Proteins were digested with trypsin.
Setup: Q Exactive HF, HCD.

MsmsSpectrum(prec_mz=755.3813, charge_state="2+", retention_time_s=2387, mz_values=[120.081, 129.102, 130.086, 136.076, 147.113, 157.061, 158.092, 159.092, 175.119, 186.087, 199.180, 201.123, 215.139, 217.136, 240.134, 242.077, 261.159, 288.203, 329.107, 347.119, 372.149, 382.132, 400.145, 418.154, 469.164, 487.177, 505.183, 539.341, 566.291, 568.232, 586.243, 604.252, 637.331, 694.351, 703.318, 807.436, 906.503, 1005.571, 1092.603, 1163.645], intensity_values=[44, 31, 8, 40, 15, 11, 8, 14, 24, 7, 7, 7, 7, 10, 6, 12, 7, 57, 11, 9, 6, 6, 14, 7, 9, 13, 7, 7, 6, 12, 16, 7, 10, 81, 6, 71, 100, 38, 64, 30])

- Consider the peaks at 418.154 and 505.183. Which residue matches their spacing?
  A difference of 87.029 is observed; it matches serine (S), residue mass 87.032.

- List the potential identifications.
  N(deam)SGSASVVLGAYDLR (prob. 0.99)

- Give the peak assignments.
  * 136.076 = Y immonium
* 158.092 = y1-NH3
* 175.119 = y1
* 242.077 = b3-H2O
* 288.203 = y2
* 329.107 = b4-H2O
* 347.119 = b4
* 400.145 = b5-H2O
* 418.154 = b5
* 487.177 = b6-H2O
* 505.183 = b6
* 566.291 = y4
* 586.243 = b7-H2O
* 604.252 = b7
* 637.331 = y5
* 694.351 = y6
* 703.318 = b8
* 807.436 = y7
* 906.503 = y8
* 1005.571 = y9
* 1092.603 = y10
* 1163.645 = y11